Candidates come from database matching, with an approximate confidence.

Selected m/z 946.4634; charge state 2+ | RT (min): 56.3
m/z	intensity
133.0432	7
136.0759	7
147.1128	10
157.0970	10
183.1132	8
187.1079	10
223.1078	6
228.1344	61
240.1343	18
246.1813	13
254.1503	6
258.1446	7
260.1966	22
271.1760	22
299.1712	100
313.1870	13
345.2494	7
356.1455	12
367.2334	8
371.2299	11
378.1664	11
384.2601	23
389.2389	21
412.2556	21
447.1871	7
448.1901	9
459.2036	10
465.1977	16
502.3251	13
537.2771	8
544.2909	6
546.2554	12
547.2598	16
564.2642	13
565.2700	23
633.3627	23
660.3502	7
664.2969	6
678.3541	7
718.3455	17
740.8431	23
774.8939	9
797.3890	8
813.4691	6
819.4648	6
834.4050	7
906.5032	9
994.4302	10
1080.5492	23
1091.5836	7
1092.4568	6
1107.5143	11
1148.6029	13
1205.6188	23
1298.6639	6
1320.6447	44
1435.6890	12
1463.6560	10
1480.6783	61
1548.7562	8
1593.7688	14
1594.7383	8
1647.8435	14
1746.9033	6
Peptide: GVAAIC[Carbamidomethyl]N[Deamidated]GGGGASSVMIEKL (prob. 0.99)
Modifications: carbamidomethylation on C6 and deamidation on N7 | Elemental formula: C78H134N22O28S2 | Protein match: acetyl-CoA C-acetyltransferase (PSYICH_LOCUS9328, A0A9P0CYT3) | Position in protein: 391-410 | Protein's organism: Psylliodes chrysocephalus | Neutral mass: 1890.912 Da
Fragment matches: 260.1966 [y2 +KL], 389.2389 [y3 +E], 502.3251 [y4 +I], 633.3627 [y5 +M], 819.4648 [y7 +SV], 906.5032 [y8 +S], 1091.5836 [y11 +GGA], 1148.6029 [y12 +G], 1205.6188 [y13 +G], 1320.6447 [y14 +N[Deamidated]], 1480.6783 [y15 +C[Carbamidomethyl]], 740.8431 [y15^2], 1593.7688 [y16 +I], 797.3890 [y16^2], 157.0970 [b2 +GV], 228.1344 [b3 +A], 299.1712 [b4 +A], 412.2556 [b5 +I], 371.2299 [y3-H2O], 1463.6560 [y15-NH3], 271.1760 [a4], 384.2601 [a5], 187.1079 [int. SV], 240.1343 [int. EK-H2O], 258.1446 [int. EK], 133.0432 [C(cam) immonium]

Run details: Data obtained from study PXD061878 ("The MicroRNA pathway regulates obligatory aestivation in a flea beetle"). Source organism: Psylliodes chrysocephalus. Sample conditions: material: whole body, adult females (pool of 4). Proteins were digested with trypsin. Instrument: Q Exactive (fragmentation by HCD).